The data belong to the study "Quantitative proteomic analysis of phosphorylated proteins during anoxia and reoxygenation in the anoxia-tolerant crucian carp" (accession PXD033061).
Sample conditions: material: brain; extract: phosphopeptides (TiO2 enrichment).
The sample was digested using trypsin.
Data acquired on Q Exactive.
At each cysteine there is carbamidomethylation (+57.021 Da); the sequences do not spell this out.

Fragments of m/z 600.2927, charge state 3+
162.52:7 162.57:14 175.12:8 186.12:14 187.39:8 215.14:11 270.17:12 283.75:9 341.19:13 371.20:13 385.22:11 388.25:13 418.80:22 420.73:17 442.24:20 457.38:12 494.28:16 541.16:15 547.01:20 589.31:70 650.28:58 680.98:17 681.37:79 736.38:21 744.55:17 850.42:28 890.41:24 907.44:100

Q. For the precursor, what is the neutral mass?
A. 1797.856 Da, from (m/z − 1.00728) × 3.

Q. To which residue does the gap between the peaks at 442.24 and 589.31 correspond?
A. gap=147.07; residue=phenylalanine (F); residue mass=147.07

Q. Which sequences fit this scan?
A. GKAAGS(ph)LNLGNFFASHK
Match confidence: secure

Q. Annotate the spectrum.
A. b2 186.12; b8-H3PO4(2+) 341.19; y3 371.20; b5 385.22; y4 442.24; y5 589.31; b8-H3PO4 681.37; y6 736.38; y7 850.42; y8-NH3 890.41; y8 907.44

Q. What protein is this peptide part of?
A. Peptidyl-glycine alpha-amidating monooxygenase B-like isoform X1 (LOC113109552, A0A6P6Q600, Carassius auratus), residues 937 to 953; number of other genes with the same peptide: 2.

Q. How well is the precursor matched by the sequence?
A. Against the calculated m/z of 600.2927, the error is 0.0 ppm.